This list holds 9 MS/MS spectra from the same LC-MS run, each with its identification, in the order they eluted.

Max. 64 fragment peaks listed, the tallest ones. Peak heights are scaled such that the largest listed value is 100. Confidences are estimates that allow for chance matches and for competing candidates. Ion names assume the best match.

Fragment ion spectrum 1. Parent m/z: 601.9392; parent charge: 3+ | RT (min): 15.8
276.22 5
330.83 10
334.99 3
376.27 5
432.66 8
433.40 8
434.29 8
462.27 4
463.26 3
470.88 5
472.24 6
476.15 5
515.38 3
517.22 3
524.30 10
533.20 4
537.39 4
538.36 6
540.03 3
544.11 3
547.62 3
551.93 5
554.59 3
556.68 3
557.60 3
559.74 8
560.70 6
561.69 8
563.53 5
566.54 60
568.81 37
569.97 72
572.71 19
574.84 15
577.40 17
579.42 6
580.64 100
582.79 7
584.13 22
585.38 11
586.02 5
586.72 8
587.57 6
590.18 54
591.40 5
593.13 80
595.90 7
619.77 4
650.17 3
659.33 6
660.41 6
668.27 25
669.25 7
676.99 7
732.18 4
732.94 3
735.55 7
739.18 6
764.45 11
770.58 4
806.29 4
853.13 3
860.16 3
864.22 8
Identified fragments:
y4	434.29
b7-H2O²⁺	524.30
b8²⁺	568.81
y6	668.27
y6 M+1	669.25
b5	864.22
Putative IDs:
1. [+229.1629]-NFDEESNASM[+15.9949]STAR: 90%
Mass error: +0.8 ppm

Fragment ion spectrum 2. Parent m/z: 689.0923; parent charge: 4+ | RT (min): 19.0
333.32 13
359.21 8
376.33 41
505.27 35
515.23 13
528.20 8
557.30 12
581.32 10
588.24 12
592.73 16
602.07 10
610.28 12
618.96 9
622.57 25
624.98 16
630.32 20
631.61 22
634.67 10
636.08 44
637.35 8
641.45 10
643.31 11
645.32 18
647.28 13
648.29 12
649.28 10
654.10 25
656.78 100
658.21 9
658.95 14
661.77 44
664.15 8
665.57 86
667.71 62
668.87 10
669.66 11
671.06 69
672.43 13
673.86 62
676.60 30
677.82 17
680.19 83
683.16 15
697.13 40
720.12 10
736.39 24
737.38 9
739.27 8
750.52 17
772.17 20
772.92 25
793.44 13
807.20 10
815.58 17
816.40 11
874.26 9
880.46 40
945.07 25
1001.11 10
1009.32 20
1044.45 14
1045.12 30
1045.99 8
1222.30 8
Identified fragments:
y3²⁺	333.32
b1	359.21
y1	376.33
y2	505.27
y9²⁺	641.45
y3-H2O	647.28
y3	665.57
b8²⁺	680.19
y4	736.39
y4 M+1	737.38
b12²⁺	880.46
b13²⁺	945.07
b15²⁺	1045.12
Putative IDs:
1. [+229.1629]-EPQK[+229.1629]NESSNASEEEAC[+57.0215]EK[+229.1629]: 99%
Mass error: -1.1 ppm

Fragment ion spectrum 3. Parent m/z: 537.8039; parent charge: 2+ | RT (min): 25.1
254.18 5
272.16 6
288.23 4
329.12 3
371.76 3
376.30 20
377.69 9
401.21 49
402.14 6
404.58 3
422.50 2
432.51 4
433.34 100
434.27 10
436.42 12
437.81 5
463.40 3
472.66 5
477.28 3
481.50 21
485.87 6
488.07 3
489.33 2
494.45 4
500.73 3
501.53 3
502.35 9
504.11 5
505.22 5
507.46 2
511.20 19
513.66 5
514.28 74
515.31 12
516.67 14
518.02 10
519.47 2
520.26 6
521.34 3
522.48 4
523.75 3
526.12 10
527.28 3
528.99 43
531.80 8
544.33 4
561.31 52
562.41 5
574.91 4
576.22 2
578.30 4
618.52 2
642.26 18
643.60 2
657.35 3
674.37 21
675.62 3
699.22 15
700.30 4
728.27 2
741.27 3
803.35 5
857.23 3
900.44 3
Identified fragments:
b3-H2O	254.18
b3	272.16
y1	376.30
b4	401.21
b4 M+1	402.14
y2	433.34
y2 M+1	434.27
y7²⁺	481.50
b5	514.28
b5 M+1	515.31
prec-H2O²⁺	528.99
y3-NH3	544.33
y3	561.31
y3 M+1	562.41
b6	642.26
y4	674.37
b7	699.22
b7 M+1	700.30
Putative IDs:
1. [+42.0106]-ASAELQGK[+229.1629]: 99%
Mass error: +1.2 ppm

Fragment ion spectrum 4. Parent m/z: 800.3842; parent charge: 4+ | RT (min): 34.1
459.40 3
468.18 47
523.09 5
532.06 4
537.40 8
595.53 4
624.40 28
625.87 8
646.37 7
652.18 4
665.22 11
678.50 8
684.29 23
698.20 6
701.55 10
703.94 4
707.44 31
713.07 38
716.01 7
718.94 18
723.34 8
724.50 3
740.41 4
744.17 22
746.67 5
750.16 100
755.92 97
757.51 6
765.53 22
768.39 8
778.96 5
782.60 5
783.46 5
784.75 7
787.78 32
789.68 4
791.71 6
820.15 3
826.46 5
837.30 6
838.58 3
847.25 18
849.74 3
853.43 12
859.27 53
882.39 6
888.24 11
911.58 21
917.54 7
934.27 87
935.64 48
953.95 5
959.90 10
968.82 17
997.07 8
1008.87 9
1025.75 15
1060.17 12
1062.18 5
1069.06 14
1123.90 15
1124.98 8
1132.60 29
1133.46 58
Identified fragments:
a2	468.18
y4	537.40
y5	624.40
b15³⁺	665.22
b16³⁺	684.29
b17³⁺	713.07
y6	723.34
y6 M+1	724.50
b18³⁺	755.92
b11²⁺	765.53
a5	768.39
y7	837.30
b12²⁺	847.25
b21³⁺	859.27
b22³⁺	888.24
b13²⁺	911.58
y8	934.27
b14²⁺	968.82
b25³⁺	1008.87
b16²⁺	1025.75
b17-H2O²⁺	1060.17
b17²⁺	1069.06
y10-NH3	1132.60
b18²⁺	1133.46
Putative IDs:
1. [+229.1629]-EHANDQQHIQVYENGGSQPNVSSQFR: 99%
Mass error: -0.0 ppm

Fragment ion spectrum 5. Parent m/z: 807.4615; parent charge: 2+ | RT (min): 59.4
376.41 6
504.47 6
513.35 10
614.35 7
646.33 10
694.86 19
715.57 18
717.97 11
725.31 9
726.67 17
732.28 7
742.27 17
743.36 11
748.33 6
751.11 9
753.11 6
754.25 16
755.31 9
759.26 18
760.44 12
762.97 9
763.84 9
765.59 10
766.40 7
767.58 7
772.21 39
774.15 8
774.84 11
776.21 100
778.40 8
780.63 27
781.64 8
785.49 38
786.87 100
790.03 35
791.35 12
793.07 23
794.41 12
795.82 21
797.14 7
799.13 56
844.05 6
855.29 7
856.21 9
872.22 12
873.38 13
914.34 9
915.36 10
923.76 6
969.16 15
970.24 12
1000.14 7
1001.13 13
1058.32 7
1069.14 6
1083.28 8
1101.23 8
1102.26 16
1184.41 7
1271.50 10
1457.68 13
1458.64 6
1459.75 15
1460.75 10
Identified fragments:
y4	513.35
y5	614.35
b4	646.33
y6-NH3	725.31
y6 or b5-NH3	742.27
b5	759.26
prec-NH3²⁺	799.13
b6	872.22
Putative IDs:
1. [+229.1629]-NSTNLIQTPQIR: 90%
Mass error: -0.9 ppm

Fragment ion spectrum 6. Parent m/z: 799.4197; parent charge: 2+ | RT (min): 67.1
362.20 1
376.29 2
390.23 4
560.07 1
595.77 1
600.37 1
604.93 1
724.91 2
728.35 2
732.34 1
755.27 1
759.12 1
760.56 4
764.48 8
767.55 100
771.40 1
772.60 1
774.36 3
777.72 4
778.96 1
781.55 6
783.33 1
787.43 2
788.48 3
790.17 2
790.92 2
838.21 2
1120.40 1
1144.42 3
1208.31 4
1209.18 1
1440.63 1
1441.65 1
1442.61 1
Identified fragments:
y1	376.29
b1	390.23
b4	760.56
Putative IDs:
1. [+229.1629]-C[+57.0215]PIC[+57.0215]PM[+15.9949]AFK[+229.1629]: 90%
Mass error: +1.0 ppm

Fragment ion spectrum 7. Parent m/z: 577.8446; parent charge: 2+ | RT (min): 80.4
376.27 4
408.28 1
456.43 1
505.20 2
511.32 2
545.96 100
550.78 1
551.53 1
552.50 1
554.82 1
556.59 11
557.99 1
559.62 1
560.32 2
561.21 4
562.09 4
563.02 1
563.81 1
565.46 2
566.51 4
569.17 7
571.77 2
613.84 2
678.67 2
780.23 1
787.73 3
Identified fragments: nothing assigned
Putative IDs:
1. [+229.1629]-LLM[+15.9949]LYTR: 90%
Mass error: +1.2 ppm

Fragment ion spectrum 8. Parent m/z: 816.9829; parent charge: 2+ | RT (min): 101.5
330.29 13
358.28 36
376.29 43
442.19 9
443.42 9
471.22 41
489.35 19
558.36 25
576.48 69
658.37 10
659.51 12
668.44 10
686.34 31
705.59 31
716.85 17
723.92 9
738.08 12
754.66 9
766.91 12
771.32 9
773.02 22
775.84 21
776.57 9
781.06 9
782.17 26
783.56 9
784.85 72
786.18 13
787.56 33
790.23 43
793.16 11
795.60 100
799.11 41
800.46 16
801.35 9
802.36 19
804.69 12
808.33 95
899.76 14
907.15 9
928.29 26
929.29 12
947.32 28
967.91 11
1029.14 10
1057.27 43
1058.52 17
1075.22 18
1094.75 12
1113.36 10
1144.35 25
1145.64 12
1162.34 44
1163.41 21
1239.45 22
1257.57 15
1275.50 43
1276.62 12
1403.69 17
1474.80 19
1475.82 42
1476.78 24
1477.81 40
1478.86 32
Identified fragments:
a1	330.29
b1	358.28
y1	376.29
b2	471.22
y2	489.35
b3	558.36
y3	576.48
a4	658.37
b4-H2O	668.44
b4	686.34
y4	705.59
y5-H2O	800.46
y5-H2O M+1	801.35
prec-H2O²⁺	808.33
b6	928.29
b6 M+1	929.29
y6	947.32
b7	1057.27
b8	1144.35
y8-NH3	1145.64
y8	1162.34
y8 M+1	1163.41
b9-H2O	1239.45
b9	1257.57
y9	1275.50
y9 M+1	1276.62
Putative IDs:
1. [+229.1629]-QLSQELESLK[+229.1629]: 99%
Mass error: +0.8 ppm

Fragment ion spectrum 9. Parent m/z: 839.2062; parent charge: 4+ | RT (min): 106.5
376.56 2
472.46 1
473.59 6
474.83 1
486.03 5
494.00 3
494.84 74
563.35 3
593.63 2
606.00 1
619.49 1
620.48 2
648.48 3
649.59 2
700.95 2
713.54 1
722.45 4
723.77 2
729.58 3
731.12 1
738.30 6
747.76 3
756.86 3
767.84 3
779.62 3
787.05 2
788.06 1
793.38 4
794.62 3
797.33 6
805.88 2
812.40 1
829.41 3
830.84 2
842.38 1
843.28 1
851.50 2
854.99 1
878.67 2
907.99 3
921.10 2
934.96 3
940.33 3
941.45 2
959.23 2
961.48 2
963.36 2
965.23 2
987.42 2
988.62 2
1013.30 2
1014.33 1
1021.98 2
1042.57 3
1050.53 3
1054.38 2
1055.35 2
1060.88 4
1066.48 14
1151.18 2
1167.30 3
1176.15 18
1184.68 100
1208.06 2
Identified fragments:
b4	722.45
b5	793.38
y6	987.42
Putative IDs:
1. [+229.1629]-SYLEAFNSNGNNLQLK[+229.1629]DPTC[+57.0215]RPK[+229.1629]: 90%
Mass error: +4.5 ppm

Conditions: Species: Homo sapiens. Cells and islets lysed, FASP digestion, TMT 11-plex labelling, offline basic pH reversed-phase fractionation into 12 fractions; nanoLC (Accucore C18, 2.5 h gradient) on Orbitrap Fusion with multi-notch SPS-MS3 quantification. Sample details: run type: fraction series; material: hiPSC-derived pancreatic endocrine cells and adult pancreatic islets (mixed in TMT pool); extract: basic pH reversed-phase peptide fraction. For digestion, trypsin was used. Peptides were fragmented with CID and the spectra were recorded on Orbitrap Fusion. The fragment scans are low resolution (about ±0.5 m/z).